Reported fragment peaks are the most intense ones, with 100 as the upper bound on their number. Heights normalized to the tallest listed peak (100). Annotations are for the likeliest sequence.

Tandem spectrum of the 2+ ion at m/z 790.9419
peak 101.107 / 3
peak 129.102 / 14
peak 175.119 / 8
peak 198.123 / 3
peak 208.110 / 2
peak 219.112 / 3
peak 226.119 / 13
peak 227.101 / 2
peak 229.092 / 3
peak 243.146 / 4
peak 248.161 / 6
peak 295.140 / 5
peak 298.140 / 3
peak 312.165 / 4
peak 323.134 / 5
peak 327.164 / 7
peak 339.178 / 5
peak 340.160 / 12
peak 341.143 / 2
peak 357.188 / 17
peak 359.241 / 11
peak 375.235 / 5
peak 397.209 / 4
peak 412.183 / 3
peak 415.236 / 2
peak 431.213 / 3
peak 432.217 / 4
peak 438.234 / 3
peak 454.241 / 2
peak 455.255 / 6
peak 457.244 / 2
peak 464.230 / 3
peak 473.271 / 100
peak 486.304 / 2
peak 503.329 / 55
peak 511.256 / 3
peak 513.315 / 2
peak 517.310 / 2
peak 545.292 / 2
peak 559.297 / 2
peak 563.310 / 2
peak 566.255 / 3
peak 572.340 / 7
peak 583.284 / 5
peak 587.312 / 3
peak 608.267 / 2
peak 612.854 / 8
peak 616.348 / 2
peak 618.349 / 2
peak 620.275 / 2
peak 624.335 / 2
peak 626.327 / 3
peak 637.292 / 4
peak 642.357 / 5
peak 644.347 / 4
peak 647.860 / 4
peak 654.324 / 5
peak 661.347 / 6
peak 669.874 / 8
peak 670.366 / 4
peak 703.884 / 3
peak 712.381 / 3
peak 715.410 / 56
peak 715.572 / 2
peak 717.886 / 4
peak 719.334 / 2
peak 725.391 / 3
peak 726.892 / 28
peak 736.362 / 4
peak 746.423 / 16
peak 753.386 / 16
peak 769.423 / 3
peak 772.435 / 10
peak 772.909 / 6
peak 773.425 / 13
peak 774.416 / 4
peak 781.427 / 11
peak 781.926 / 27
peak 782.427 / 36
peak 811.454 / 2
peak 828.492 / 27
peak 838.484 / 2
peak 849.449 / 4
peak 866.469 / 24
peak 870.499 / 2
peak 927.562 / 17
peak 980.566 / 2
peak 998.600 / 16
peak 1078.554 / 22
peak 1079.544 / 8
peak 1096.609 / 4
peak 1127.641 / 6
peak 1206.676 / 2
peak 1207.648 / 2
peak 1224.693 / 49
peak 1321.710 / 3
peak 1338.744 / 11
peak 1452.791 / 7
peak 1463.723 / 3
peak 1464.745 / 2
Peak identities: 503.329 -> y4, 618.349 -> y5 +D, 715.410 -> y6 +P, 828.492 -> y7 +I, 927.562 -> y8 +V, 998.600 -> y9 +A, 1127.641 -> y10 +E, 1224.693 -> y11 +P, 612.854 -> y11²⁺, 1338.744 -> y12 +N, 669.874 -> y12²⁺, 1452.791 -> y13 +N, 726.892 -> y13²⁺, 243.146 -> b2 +KN, 357.188 -> b3 +N, 454.241 -> b4 +P, 583.284 -> b5 +E, 654.324 -> b6 +A, 753.386 -> b7 +V, 866.469 -> b8 +I, 1078.554 -> b10 +PD, 661.347 -> b12²⁺ +SR, 717.886 -> b13²⁺ +L, 129.102 -> y1-H2O, 486.304 -> y4-NH3, 1206.676 -> y11-H2O, 226.119 -> b2-NH3, 339.178 -> b3-H2O, 340.160 -> b3-NH3, 566.255 -> b5-NH3, 637.292 -> b6-NH3, 736.362 -> b7-NH3, 849.449 -> b8-NH3, 101.107 -> a1, 626.327 -> a6, 725.391 -> a7, 838.484 -> a8, 781.926 -> precursor-H2O²⁺, 782.427 -> precursor-NH3²⁺, 227.101 -> internal PE, 229.092 -> internal NN, 298.140 -> internal PEA, 323.134 -> internal NPE-H2O, 341.143 -> internal NPE, 397.209 -> internal PEAV, 412.183 -> internal NPEA
Call: KNNPEAVIPDSRLK
Match confidence: 99%
Lower-ranked matches: none found
Elemental formula: C68H117N21O22
Calculated monoisotopic mass: 1579.8682 Da
Mass error: +0.7 ppm
Share of listed intensity explained: 63%
Backbone bonds with an ion: 12 of 13
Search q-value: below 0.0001
Organism: Akkermansia muciniphila
Order not shown by the fragments: S11-R12

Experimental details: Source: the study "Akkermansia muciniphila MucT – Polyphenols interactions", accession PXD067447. The sample was sourced from Akkermansia muciniphila ATCC BAA-835. The sample: strain: MucT (ATCC BAA-835); material: cells; medium: basal medium; treatment: vehicle control; time: 21 h. Enzyme: trypsin. Spectra were recorded on Orbitrap Exploris 480 using HCD fragmentation.